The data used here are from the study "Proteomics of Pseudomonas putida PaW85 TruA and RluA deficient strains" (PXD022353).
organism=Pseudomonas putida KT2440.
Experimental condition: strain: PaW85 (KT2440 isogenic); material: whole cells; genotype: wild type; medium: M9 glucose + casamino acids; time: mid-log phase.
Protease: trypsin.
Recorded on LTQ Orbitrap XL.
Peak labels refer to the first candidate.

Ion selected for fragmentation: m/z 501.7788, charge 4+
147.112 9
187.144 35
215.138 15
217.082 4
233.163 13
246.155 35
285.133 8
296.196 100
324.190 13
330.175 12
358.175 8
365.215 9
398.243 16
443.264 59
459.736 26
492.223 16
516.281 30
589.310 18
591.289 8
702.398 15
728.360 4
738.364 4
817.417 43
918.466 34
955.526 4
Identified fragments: y2 +AR = 246.155 | y4 +MD = 492.223 | y5 +V = 591.289 | y6 +F = 738.364 | b2 +TL = 215.138 | b9 = 955.526 | y9-H2O++ = 516.281 | a2 = 187.144
Proposed peptide: TLQAIKDANVVIFVMDAR - 0.90
Molecular formula: C89H150N24O26S | Precursor mass error: -0.6 ppm | Explained intensity: 27% | Backbone bonds with an ion: 6 of 17 | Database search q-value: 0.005 | From protein: GTPase Der (der, Q88PJ3) | Residues: 268-285 | Observed mass: 2003.086 Da